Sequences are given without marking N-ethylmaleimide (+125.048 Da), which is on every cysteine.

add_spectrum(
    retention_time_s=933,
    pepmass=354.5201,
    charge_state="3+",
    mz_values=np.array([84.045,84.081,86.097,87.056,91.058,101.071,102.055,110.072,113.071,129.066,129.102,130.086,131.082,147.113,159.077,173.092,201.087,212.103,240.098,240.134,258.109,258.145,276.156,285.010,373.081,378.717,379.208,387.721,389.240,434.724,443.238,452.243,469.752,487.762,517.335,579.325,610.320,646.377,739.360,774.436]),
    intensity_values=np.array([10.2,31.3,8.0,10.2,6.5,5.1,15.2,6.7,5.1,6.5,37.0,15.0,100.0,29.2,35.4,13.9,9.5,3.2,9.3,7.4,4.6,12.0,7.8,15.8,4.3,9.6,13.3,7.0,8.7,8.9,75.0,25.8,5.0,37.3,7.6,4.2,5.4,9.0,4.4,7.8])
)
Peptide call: SAEQEKIEK
How sure: confident
Calculated monoisotopic mass: 1060.5401 Da
Precursor mass error: -1.5 ppm
Intensity explained: 85%
Cleavages seen: 8 of 8
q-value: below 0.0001
Protein match: Eukaryotic translation initiation factor 3 subunit C (eIF3c, A1ZAX1)
Residues: 625-633
Taxon: Drosophila melanogaster
Neutral mass: 1060.538 Da
Fragment ions:
| m/z | ion |
|---|---|
| 84.05 | immonium E-H2O |
| 84.08 | immonium K-NH3 |
| 86.10 | immonium L/I |
| 101.07 | immonium Q |
| 102.06 | immonium E |
| 129.10 | y1-H2O |
| 130.09 | y1-NH3 |
| 131.08 | a2 |
| 147.11 | y1 |
| 159.08 | b2 |
| 173.09 | internal-AE-CO |
| 201.09 | internal-AE |
| 240.10 | internal-EQ-H2O |
| 258.11 | internal-EQ |
| 258.15 | y2-H2O |
| 276.16 | y2 |
| 378.72 | y6-H2O^2+ |
| 379.21 | y6-NH3^2+ |
| 387.72 | y6^2+ |
| 389.24 | y3 |
| 443.24 | y7-H2O^2+ |
| 452.24 | y7^2+ |
| 487.76 | y8^2+ |
| 517.34 | y4 |
| 646.38 | y5 |
| 774.44 | y6 |

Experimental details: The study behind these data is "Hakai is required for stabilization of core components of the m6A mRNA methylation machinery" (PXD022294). The sample was prepared from Drosophila melanogaster. Digestion enzyme: trypsin. MS2 spectra: HCD, acquired on Q Exactive Plus.